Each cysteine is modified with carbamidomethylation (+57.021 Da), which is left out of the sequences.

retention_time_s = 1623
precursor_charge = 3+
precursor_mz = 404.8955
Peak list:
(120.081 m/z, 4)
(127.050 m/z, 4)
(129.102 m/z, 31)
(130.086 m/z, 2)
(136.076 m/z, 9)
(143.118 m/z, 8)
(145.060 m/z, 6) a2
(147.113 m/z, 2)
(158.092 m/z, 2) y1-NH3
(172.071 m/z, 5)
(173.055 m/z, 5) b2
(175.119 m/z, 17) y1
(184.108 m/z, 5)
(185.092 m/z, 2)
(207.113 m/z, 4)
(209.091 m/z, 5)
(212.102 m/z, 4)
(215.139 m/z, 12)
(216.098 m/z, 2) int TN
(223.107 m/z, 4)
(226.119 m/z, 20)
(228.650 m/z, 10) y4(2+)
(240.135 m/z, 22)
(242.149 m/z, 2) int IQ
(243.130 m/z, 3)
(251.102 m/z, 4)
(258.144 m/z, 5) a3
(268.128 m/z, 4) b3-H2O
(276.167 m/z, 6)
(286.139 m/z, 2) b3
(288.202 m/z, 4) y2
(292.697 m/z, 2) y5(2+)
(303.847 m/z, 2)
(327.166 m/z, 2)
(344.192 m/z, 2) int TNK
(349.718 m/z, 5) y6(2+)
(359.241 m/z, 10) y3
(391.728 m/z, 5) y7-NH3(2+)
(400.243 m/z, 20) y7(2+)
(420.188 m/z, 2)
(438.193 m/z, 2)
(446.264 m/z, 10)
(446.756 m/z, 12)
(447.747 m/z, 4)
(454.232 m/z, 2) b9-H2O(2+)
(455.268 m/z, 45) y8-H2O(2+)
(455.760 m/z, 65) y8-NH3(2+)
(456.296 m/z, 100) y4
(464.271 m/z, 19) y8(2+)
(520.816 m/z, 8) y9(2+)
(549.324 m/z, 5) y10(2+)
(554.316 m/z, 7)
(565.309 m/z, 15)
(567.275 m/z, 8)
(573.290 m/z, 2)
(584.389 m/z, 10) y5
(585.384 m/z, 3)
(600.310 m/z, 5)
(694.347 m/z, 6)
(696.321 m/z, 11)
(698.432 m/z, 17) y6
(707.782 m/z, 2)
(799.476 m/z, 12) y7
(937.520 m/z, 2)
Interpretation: N(deam)GIQTNKPALR
Confidence in the match: 99%
PTMs: deamidation on N1; Theoretical neutral mass: 1211.6622 Da; Precursor mass error: +2.0 ppm; Organism: Homo sapiens

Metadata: The sample was obtained from Homo sapiens. How were the ions fragmented? By HCD.